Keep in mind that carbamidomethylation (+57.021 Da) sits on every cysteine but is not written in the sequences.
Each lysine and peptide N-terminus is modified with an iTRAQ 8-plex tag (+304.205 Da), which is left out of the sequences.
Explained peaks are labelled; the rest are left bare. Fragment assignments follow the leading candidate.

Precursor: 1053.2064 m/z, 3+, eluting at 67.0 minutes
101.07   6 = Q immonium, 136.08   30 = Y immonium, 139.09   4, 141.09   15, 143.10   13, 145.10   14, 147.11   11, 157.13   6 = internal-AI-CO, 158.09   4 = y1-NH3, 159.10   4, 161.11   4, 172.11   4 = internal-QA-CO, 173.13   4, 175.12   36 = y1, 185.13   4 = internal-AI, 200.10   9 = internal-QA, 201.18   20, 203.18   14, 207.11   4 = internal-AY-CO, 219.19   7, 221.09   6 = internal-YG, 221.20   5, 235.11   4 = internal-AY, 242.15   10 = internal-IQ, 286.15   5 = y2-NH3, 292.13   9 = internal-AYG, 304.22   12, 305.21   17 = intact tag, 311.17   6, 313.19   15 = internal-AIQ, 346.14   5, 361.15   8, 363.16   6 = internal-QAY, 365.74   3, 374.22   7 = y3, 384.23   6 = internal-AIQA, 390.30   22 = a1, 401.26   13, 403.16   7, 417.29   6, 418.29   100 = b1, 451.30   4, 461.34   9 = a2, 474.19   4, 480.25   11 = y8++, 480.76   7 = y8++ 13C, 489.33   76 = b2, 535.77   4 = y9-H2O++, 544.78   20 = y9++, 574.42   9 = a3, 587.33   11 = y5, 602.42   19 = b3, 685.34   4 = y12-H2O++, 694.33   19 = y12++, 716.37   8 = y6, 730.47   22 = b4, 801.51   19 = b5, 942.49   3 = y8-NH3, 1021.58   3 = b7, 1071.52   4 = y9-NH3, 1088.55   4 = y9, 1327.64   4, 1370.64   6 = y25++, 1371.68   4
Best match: LAIQAYGASIVYSEPSDESRENVAQR
Est. probability: 0.99
PTMs: only the fixed ones
Calculated monoisotopic mass: 3156.5994 Da
Mass error: -0.7 ppm
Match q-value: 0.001
From protein: Serine racemase (Srr, Q76EQ0)
Residues: 116-141

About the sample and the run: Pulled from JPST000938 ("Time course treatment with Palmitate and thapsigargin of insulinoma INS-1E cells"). Sampled organism(s): Rattus rattus. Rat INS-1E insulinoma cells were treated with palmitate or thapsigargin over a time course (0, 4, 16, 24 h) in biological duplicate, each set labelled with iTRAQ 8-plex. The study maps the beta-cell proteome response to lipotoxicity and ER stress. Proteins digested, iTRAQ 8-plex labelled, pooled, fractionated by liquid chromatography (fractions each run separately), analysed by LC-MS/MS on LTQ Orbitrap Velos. Experimental condition: material: INS-1E insulinoma cells; strain: INS-1E. Enzymatic digestion was performed using trypsin. The mass spectrometer used was LTQ Orbitrap Velos, with HCD as the fragmentation method.